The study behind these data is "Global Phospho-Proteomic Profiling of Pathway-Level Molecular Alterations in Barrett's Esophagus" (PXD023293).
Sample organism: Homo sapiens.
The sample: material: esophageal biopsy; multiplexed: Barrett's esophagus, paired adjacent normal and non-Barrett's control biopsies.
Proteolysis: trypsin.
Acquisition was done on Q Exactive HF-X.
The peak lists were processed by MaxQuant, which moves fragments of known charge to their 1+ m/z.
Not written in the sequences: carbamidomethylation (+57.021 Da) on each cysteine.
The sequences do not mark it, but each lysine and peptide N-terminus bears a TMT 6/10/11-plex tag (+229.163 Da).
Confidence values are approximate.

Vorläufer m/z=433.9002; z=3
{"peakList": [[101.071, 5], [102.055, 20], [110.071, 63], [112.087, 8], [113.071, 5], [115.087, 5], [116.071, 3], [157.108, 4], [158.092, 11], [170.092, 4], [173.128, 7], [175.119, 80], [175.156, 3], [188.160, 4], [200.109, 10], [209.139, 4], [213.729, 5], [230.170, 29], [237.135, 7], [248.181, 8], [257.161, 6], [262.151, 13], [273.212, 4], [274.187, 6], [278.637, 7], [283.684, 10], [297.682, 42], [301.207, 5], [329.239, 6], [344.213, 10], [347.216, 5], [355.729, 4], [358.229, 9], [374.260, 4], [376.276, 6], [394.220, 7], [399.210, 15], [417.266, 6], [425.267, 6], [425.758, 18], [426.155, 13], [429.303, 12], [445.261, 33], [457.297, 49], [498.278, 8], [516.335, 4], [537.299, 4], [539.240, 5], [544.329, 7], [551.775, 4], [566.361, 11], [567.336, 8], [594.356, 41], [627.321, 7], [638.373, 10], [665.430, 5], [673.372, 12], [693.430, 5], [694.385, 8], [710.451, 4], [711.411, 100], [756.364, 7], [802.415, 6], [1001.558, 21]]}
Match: NTVEEVHSR
Reliability: near certain, 99%
PTMs: only the fixed ones
Formula: C51[13C]4H91N16[15N]O19
Mass error: +0.5 ppm
Intensity explained: 41%
Backbone bonds with an ion: 8 of 8
Termini: one end was not made by the enzyme
Identified fragments:
mz,ion
175.119,y1 +R
262.151,y2 +S
399.210,y3 +H
200.109,y3 2+
498.278,y4 +V
627.321,y5 +E
756.364,y6 +E
344.213,b1 +N
445.261,b2 +T
544.329,b3 +V
673.372,b4 +E
802.415,b5 +E
157.108,y1-H2O
158.092,y1-NH3
417.266,a2
516.335,a3
102.055,imm. E
110.071,imm. H
112.087,imm. R-NH3
230.170,cleaved tag